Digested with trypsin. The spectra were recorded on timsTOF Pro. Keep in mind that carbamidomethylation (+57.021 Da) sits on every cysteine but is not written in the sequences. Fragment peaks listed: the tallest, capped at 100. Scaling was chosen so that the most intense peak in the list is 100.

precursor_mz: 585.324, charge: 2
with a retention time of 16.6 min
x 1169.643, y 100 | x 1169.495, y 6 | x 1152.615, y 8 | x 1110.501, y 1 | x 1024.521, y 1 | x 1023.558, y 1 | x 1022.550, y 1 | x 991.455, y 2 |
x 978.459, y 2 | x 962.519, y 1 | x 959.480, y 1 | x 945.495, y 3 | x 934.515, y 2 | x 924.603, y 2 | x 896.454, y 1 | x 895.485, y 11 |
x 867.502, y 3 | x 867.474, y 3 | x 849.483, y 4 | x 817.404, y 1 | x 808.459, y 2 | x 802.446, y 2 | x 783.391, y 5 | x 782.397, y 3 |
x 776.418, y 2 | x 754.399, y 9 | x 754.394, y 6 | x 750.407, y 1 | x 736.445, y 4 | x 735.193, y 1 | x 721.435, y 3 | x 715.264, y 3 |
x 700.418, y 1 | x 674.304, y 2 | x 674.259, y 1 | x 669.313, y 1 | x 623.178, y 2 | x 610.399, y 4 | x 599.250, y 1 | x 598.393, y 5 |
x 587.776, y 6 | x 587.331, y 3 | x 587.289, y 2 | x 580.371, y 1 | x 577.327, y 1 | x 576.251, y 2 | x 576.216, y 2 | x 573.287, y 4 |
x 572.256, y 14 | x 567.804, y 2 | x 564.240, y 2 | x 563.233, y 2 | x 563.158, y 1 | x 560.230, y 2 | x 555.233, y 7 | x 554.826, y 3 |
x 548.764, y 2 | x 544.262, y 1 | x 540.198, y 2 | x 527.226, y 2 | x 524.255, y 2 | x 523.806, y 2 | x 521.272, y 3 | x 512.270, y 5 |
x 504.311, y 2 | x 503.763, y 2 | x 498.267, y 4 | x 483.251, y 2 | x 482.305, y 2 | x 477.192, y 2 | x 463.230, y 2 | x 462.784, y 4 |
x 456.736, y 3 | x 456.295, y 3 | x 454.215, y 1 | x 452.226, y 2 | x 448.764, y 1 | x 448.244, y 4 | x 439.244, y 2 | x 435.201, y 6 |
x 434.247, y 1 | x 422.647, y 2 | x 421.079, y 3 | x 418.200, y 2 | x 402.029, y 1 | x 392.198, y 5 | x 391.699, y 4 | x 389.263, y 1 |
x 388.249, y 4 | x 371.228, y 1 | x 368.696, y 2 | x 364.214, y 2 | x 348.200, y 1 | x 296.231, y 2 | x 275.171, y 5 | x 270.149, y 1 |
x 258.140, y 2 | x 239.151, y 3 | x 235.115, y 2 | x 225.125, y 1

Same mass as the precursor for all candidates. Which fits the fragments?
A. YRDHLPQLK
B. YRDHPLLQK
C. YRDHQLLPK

B.

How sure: firm, 99%
What each peak is:
258.14: y2-NH3
275.17: y2
371.23: y3-NH3
388.25: y3
391.70: b6 2+
435.20: b3
439.24: b7-H2O 2+
448.24: b7 2+
463.23: int(DHPL)
503.76: b8-NH3 2+
512.27: b8 2+
544.26: a4
555.23: b4-NH3
572.26: b4
598.39: y5
669.31: b5
754.40: a6
782.40: b6
895.49: b7
1169.64: prec